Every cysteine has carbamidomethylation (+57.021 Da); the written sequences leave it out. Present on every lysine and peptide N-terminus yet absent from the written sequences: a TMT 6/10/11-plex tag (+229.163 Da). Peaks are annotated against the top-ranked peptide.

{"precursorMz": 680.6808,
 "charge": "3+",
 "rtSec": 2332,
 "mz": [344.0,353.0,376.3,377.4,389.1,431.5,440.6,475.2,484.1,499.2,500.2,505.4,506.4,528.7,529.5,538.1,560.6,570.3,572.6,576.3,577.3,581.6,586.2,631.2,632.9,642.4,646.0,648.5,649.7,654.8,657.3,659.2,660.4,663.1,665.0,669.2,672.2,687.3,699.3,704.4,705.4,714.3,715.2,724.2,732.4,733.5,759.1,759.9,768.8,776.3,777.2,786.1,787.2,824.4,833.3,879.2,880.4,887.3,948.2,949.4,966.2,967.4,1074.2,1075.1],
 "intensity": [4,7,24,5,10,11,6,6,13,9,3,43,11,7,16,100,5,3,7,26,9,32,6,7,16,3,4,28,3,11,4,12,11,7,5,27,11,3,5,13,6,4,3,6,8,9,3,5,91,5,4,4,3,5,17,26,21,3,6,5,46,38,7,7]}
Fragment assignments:
mz,ion
538.1,y8²⁺
768.8,b13²⁺
505.4,y2
581.6,y9²⁺
669.2,b11²⁺
576.3,y3
879.2,b6
376.3,y1
833.3,y5
704.4,y4
484.1,b7²⁺
506.4,y2 13C
654.8,y10²⁺
577.3,y3 13C
732.4,b5
631.2,b4
377.4,y1 13C
Best candidate: SQDATFSPGSEQAEK - 99%
Mods: only the fixed ones
Calculated mass: 2039.0213 Da
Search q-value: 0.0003
From protein: Zinc finger C3HC-type protein 1 (ZC3HC1, Q86WB0)
Protein positions: 329-343
Protein's organism: Homo sapiens
Precursor neutral mass: 2039.021 Da
Order not shown by the fragments: S1-A4, P8-S10

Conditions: This sample is of Homo sapiens origin. Sample conditions: run type: fraction series; material: hiPSC-derived pancreatic endocrine cells and adult pancreatic islets (mixed in TMT pool); extract: basic pH reversed-phase peptide fraction. Proteins were subjected to digestion with trypsin. Instrument: Orbitrap Fusion, CID. The fragment scans are low resolution (about ±0.5 m/z).